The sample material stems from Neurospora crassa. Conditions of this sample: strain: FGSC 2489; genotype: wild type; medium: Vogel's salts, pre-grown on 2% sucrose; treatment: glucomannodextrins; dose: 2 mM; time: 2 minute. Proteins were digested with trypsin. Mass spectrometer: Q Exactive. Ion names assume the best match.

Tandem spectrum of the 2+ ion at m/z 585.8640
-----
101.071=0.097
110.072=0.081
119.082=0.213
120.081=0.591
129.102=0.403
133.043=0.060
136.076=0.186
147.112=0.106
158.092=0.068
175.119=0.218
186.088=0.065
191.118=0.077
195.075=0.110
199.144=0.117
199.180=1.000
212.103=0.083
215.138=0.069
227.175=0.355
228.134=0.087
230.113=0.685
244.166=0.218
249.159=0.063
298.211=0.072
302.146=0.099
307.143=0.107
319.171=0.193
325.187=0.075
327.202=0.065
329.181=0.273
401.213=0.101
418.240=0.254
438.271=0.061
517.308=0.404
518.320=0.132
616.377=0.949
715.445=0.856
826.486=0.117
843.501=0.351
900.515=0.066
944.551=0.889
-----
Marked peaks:
175.12 → y1+
319.17 → y3+
418.24 → y4+
517.31 → y5+
616.38 → y6+
715.45 → y7+
843.50 → y8+
944.55 → y9+
227.18 → b2+
158.09 → y1-NH3+
302.15 → y3-NH3+
401.21 → y4-NH3+
438.27 → b4-H2O+
199.18 → a2+
199.14 → internal-VV
212.10 → internal-TQ-H2O
215.14 → internal-IT
228.13 → internal-QV
230.11 → internal-TQ
298.21 → internal-VVV
327.20 → internal-QVV
329.18 → internal-TQV
101.07 → immonium Q
Best candidate: LITQVVVVGSR
Assignment confidence: very high, 99%
Modified residues: none; Theoretical neutral mass: 1169.7132 Da; Precursor error: +0.2 ppm; Share of listed intensity explained: 73%; Backbone bonds with an ion: 8 of 10; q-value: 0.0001; Source protein: Mitochondrial import inner membrane translocase subunit tim16 (un-4, Q7S6S4); Protein positions: 5-15; Measured neutral mass: 1169.713 Da